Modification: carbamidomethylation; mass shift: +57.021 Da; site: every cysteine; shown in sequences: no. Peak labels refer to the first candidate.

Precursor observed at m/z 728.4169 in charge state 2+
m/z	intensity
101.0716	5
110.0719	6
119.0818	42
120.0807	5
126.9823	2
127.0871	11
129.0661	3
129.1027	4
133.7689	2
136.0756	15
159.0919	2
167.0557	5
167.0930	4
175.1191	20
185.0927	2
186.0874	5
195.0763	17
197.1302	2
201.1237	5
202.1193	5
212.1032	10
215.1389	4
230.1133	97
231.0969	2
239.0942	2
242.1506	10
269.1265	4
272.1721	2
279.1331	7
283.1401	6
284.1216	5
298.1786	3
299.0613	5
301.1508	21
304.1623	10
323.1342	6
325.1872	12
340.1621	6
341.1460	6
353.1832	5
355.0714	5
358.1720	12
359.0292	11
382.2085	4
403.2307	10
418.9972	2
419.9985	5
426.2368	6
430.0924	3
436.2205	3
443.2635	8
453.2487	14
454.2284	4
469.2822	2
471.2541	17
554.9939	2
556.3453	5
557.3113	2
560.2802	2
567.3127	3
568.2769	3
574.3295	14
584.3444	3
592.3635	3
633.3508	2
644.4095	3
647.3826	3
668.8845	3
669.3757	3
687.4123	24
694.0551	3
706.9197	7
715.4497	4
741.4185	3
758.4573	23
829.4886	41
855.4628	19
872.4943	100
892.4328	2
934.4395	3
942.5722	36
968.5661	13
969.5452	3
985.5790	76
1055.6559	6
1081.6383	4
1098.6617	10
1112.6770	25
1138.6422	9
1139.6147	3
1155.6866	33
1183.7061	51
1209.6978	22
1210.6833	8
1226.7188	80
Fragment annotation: 175.1191 -> y1 | 574.3295 -> y5 | 687.4123 -> y6 | 758.4573 -> y7 | 829.4886 -> y8 | 942.5722 -> y9 | 1055.6559 -> y10 | 741.4185 -> y7-NH3 | 584.3444 -> y11-NH3++ | 101.0716 -> Imm-Q
Candidates, best first:
1) RDELLAALLQASR - 90%
PTMs: none; Formula: C62H110N20O20; Monoisotopic mass: 1454.8205 Da; Share of listed intensity explained: 15%; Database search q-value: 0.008

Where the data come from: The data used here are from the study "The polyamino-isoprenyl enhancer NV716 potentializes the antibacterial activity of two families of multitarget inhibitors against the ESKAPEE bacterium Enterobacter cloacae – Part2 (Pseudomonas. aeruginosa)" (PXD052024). The sample was taken from Pseudomonas aeruginosa BWHPSA046. The sample: strain: PAO1; material: total cell lysate; extract: streptavidin enrichment of desthiobiotin-clicked proteins. Proteins were proteolysed with trypsin. These spectra were measured on Q Exactive Plus. The software merged each recognised isotope cluster into one peak at charge 1.